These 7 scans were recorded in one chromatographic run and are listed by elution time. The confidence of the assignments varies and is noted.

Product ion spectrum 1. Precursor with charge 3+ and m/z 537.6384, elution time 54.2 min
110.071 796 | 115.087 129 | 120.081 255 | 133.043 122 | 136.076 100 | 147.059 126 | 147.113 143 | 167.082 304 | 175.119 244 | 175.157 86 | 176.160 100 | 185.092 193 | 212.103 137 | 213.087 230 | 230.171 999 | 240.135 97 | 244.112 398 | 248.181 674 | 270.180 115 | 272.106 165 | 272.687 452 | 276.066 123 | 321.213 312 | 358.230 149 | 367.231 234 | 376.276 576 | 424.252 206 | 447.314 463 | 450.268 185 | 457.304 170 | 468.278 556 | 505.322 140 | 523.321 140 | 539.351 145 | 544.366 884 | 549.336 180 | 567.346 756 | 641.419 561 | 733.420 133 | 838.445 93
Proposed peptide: [+229.1629]-HTVPC[+71.0371]MPPAK[+229.1629] at M+1
Assignment confidence: 0.90
Protein's organism: Homo sapiens
Annotation: 230.171 (cleaved tag) | 544.366 (y3) | 110.071 (Imm-H) | 567.346 (b3) | 376.276 (y1) | 641.419 (y4) | 468.278 (b2) | 447.314 (y2) | 272.687 (y3^2) | 244.112 (int(PC[+71.0371]-28)) | 321.213 (y4^2) | 367.231 (b1) | 450.268 (b2-18) | 549.336 (b3-18) | 272.106 (int(PC[+71.0371])) | 539.351 (a3) | 838.445 (b5)

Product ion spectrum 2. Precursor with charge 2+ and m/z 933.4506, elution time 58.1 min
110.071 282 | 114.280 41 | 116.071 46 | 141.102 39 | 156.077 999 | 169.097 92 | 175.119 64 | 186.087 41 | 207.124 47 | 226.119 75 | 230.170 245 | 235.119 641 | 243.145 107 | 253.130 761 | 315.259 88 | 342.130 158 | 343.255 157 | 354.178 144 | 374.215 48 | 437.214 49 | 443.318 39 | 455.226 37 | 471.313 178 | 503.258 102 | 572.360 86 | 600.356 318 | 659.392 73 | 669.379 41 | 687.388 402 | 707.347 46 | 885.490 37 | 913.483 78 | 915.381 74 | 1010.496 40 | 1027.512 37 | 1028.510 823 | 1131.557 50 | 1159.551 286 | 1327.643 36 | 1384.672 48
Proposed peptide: [TMT6plex]-LQESPEDMPAGQTPH
Assignment confidence: 0.99
Molecular formula: C76[13C]4H125N20[15N]O28S | Intensity explained: 91% | Bonds covered: 12 of 14 | Protein's organism: Homo sapiens | Specificity: one end was not made by the enzyme
Annotation: 156.077 (y1) | 1028.510 (b7) | 253.130 (y2) | 235.119 (y2-18) | 687.388 (b4) | 600.356 (b3) | 1159.551 (b8) | 110.071 (Imm-H) | 230.170 (cleaved tag) | 471.313 (b2) | 342.130 (int(PED)) | 343.255 (b1) | 354.178 (y3) | 169.097 (int(PA)) | 315.259 (a1) | 572.360 (a3) | 913.483 (b6) | 226.119 (int(PAG)) | 659.392 (a4) | 1131.557 (a8) | 1384.672 (b11) | 707.347 (y7) | 186.087 (int(GQ)) | 669.379 (b4-18) | 1010.496 (b7-18) | 443.318 (a2) | 141.102 (int(PA-28)) | 885.490 (a6) | 455.226 (int(PAGQT)) | 1327.643 (b10)

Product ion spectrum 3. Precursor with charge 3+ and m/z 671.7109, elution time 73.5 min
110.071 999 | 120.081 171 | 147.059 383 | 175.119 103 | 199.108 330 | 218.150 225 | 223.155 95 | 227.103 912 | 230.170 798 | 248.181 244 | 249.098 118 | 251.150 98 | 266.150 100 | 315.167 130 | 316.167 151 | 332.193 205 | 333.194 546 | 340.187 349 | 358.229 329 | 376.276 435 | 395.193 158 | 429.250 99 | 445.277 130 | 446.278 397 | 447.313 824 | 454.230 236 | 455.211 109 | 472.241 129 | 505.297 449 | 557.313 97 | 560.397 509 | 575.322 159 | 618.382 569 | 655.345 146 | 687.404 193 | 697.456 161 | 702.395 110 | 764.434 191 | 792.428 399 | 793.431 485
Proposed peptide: [+229.1629]-QFLC[+71.0371]PPAEQHLAK[+229.1629] at M+2
Assignment confidence: 0.70
Next best: [+229.1629]-QFLC[+71.0371]PPAEQ[+0.9840]HLAK[+229.1629] at M+1 - 0.20
The extra dalton could be deamidation or an isotope peak.
Protein's organism: Homo sapiens
Annotation, assuming the first: 110.071 (Imm-H) | 447.313 (y2) | 230.170 (cleaved tag) | 618.382 (b3) | 560.397 (y3) | 793.431 (b4+i) | 505.297 (b2) | 376.276 (y1) | 792.428 (b4) | 358.229 (b1) | 764.434 (a4) | 120.081 (Imm-F) | 697.456 (y4) | 395.193 (int(PPAE)) | 266.150 (int(PPA))

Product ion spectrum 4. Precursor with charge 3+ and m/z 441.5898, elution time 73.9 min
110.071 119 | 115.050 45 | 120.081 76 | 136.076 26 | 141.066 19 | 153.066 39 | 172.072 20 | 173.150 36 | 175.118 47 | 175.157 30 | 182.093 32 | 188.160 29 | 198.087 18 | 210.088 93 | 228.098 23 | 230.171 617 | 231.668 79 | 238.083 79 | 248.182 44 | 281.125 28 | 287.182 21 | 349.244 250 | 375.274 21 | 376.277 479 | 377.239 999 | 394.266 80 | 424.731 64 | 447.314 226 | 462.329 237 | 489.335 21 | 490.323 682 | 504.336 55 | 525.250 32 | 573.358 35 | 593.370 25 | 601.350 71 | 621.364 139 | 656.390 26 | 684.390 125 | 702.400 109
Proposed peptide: [TMT6plex]-FIMES[Dehydrated]GAK[TMT6plex]
Assignment confidence: 0.85
Next best: [TMT6plex]-FIME[Dehydrated]SGAK[TMT6plex] - 0.05
The site of the modification is ambiguous.
Molecular formula: C55[13C]8H101N11[15N]2O15S | Intensity explained: 79% | Bonds covered: 7 of 7 | Protein's organism: Homo sapiens
Annotation, assuming the first: 377.239 (b1) | 490.323 (b2) | 230.171 (cleaved tag) | 376.277 (y1) | 349.244 (a1) | 462.329 (a2) | 447.314 (y2) | 621.364 (b3) | 684.390 (y5-18) | 702.400 (y5) | 120.081 (Imm-F) | 504.336 (y3) | 573.358 (y4) | 593.370 (a3) | 287.182 (y4^2) | 198.087 (int(S[Dehydrated]GA))

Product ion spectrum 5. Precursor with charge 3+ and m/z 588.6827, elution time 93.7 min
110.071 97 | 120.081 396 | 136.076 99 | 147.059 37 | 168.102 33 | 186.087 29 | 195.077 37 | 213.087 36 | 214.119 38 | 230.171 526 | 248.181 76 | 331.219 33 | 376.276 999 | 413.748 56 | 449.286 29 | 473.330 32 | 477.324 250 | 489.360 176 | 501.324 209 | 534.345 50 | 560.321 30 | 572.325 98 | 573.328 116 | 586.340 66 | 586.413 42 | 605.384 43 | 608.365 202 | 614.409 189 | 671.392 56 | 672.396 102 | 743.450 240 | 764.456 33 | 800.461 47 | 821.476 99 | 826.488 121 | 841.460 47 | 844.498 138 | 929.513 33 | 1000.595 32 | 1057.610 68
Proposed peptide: [+229.1629]-LGGEVSC[+71.0371]LVAGTK[+229.1629] at M+1
Assignment confidence: 0.50
Annotation: 376.276 (y1) | 230.171 (cleaved tag) | 477.324 (y2) | 586.340 (b4) | 534.345 (y3) | 605.384 (y4)

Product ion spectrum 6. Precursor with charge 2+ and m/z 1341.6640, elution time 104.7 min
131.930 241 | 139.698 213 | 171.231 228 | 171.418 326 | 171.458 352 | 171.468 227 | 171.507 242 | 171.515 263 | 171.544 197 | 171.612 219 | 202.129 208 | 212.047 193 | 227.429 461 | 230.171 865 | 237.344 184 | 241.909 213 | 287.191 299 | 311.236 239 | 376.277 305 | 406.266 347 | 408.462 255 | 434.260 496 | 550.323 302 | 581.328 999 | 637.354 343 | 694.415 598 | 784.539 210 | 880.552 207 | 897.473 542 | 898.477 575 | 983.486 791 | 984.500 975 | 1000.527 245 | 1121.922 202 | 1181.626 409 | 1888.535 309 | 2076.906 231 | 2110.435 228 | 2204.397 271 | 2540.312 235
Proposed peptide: [+229.1629]-GFFIC[+71.0371]DQPYEPVSPYSC[+71.0371]K[+229.1629] at M+2
Assignment confidence: 0.85
Protein's organism: Homo sapiens
Annotation: 581.328 (b3) | 984.500 (y6) | 230.171 (cleaved tag) | 983.486 (b6) | 694.415 (b4) | 898.477 (y5+i) | 897.473 (y5) | 434.260 (b2) | 406.266 (a2) | 637.354 (y3) | 376.277 (y1) | 550.323 (y2) | 287.191 (b1)

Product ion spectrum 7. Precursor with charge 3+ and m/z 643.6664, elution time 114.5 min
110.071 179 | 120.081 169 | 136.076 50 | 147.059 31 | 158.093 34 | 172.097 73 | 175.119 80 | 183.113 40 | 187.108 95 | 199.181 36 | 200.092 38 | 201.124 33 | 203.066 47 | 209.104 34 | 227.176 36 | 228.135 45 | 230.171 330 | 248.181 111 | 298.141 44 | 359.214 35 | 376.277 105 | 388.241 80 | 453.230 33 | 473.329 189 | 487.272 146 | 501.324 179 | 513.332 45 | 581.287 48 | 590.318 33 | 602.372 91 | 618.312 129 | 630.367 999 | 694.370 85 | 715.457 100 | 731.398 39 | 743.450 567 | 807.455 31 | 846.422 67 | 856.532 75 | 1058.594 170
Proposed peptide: [TMT6plex]-EQMLDTSSLLQFMR at M+1
Assignment confidence: 0.99
Molecular formula: C80[13C]4H139N20[15N]O26S2 | Intensity explained: 26% | Bonds covered: 10 of 13 | Protein's organism: Homo sapiens
Annotation: 230.171 (cleaved tag) | 120.081 (Imm-F) | 487.272 (b2) | 618.312 (b3) | 694.370 (y5) | 175.119 (y1) | 846.422 (b5) | 581.287 (y4) | 731.398 (b4) | 359.214 (b1) | 158.093 (y1-17) | 590.318 (a3) | 453.230 (y3) | 807.455 (y6)

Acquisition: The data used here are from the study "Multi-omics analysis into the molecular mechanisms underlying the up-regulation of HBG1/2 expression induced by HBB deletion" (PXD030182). Source organism: Homo sapiens. Recorded for this sample: strain: HUDEP2; material: cells; mixed conditions: wild type and HBB knockout. Digestion protease: trypsin. Fragmentation: HCD; instrument: LTQ Orbitrap.